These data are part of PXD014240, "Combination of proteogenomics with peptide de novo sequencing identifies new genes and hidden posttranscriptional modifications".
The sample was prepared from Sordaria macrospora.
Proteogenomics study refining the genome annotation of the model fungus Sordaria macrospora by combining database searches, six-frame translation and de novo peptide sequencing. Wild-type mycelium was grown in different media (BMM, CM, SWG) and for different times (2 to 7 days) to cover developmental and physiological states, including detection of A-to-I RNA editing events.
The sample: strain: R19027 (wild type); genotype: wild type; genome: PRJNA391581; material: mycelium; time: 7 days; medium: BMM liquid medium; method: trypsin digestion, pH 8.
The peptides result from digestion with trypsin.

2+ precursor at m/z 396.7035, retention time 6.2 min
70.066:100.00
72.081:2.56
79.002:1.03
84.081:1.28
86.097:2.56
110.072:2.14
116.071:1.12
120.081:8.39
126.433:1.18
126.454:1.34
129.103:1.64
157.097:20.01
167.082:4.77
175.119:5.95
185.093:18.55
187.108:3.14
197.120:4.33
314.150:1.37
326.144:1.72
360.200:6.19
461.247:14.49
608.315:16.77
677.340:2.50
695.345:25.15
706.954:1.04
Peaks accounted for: [(175.119, "y1 +R"), (360.200, "y3 +GQ"), (461.247, "y4 +T"), (608.315, "y5 +F"), (695.345, "y6 +S"), (185.093, "b2 +PS"), (677.340, "y6-H2O"), (167.082, "b2-H2O"), (314.150, "b3-H2O"), (157.097, "a2"), (70.066, "P immonium"), (120.081, "F immonium")]
Possible identities:
* PSFTGQR 99%
Molecular formula: C34H53N11O11
Cleavages seen: 5 of 6
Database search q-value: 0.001
Measured neutral mass: 791.392 Da